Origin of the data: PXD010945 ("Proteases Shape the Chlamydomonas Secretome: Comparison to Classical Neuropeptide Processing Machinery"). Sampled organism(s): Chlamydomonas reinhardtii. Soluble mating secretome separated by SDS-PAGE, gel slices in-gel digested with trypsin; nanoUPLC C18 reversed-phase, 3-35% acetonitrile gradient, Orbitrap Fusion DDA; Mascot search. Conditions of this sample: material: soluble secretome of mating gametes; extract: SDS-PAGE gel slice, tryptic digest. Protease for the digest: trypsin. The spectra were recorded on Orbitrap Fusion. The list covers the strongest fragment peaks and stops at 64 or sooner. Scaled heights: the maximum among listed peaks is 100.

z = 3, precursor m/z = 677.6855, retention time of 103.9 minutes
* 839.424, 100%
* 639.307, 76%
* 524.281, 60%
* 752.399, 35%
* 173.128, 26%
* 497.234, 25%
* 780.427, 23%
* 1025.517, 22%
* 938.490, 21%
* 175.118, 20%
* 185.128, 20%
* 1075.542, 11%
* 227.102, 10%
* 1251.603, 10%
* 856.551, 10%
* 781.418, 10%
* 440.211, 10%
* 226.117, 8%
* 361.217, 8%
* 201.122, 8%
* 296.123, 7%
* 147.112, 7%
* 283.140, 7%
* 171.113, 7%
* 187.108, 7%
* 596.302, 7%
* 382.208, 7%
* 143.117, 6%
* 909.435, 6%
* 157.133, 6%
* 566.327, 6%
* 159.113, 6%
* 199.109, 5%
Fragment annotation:
175.118 → y1 +R
361.217 → y3 +SV
524.281 → y4 +Y
639.307 → y5 +D
839.424 → y7 +SL
938.490 → y8 +V
1025.517 → y9 +S
185.128 → b2 +LA
566.327 → b6
780.427 → b8 +VD
1075.542 → b11-18
157.133 → a2
143.117 → int(AV-28)
159.113 → int(SV-28)
171.113 → int(AV)
173.128 → int(SL-28)
187.108 → int(SV)
199.109 → int(PE-28)
201.122 → int(SL)
226.117 → int(PQ)
227.102 → int(PE)
283.140 → int(GPQ)
382.208 → int(VGPQ)
440.211 → int(PQVD)
Matches:
  LAVGPQVDPESVSLDYSVR, 0.99
Molecular formula: C89H143N23O31
Matched intensity: 80%
Residues the ladder does not order: L1-A2, V3-Q6, V7-D8, P9-E10, S13-L14, S17-V18